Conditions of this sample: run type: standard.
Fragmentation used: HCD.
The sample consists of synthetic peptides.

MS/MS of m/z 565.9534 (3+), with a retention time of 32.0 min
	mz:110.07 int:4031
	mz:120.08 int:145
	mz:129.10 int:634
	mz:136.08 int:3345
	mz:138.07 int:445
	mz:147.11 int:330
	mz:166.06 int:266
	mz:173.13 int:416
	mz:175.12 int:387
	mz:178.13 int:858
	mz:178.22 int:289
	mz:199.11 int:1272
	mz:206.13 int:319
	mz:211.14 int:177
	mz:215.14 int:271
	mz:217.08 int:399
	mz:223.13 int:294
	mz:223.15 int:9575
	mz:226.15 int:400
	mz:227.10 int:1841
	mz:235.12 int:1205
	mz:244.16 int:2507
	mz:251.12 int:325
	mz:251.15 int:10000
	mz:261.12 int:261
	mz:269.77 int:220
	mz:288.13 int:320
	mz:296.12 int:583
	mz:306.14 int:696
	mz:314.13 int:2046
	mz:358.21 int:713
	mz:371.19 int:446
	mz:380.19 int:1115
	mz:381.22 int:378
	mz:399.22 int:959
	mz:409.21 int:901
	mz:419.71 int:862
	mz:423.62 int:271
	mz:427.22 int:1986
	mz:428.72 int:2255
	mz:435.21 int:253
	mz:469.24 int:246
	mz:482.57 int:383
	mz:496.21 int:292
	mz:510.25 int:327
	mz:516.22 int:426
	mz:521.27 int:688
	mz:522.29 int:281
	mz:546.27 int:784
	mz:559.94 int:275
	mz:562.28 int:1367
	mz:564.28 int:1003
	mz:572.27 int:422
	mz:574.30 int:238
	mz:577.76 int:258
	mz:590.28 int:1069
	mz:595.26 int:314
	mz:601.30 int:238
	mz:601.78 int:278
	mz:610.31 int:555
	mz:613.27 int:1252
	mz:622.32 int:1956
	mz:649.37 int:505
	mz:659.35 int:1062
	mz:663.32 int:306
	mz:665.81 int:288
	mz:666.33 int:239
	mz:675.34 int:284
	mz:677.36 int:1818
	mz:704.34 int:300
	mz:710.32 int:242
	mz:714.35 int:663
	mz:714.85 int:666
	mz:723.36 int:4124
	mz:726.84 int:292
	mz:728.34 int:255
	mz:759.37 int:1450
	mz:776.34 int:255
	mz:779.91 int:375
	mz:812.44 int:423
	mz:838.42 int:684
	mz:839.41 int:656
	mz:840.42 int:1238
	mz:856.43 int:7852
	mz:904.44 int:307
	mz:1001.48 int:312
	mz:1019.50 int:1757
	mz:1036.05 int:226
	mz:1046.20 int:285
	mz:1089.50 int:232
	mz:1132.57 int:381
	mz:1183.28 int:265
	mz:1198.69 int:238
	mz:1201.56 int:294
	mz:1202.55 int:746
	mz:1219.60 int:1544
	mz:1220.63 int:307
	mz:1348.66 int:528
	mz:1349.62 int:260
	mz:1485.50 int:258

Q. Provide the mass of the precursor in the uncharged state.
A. First m/z − 1.00728, then × 3: 1694.838 Da.

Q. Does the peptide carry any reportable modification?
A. No.

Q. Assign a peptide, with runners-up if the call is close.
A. HLPESLYPHTYNPK (secure)

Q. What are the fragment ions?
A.
ion	m/z
immonium H	110.07
y1-18	129.10
immonium Y	136.08
y1	147.11
internal PE-28	199.11
internal ES	217.08
a2	223.15
y2-18	226.15
internal PE	227.10
internal PH	235.12
y2	244.16
b2	251.15
internal YP	261.12
internal PES-18	296.12
internal PES	314.13
y3	358.21
y6-18^2	371.19
y6^2	380.19
y7-18^2	419.71
internal LPES	427.22
y7^2	428.72
b8^2	469.24
y12^3	482.57
y8^2	510.25
internal HTYN	516.22
y4	521.27
b5-18	546.27
precursor-18^3	559.94
b5	564.28
internal PESLY	590.28
y10-18^2	601.30
y10^2	610.31
internal PHTYN	613.27
y5	622.32
a6	649.37
b6-18	659.35
y11-18^2	665.81
b6	677.36
y12-18^2	714.35
y12-17^2	714.85
y12^2	723.36
b12^2	726.84
y6	759.37
y13^2	779.91
y7-18	838.42
y7-17	839.41
b7	840.42
y7	856.43
y8-18	1001.48
y8	1019.50
y9	1132.57
y10	1219.60
y11	1348.66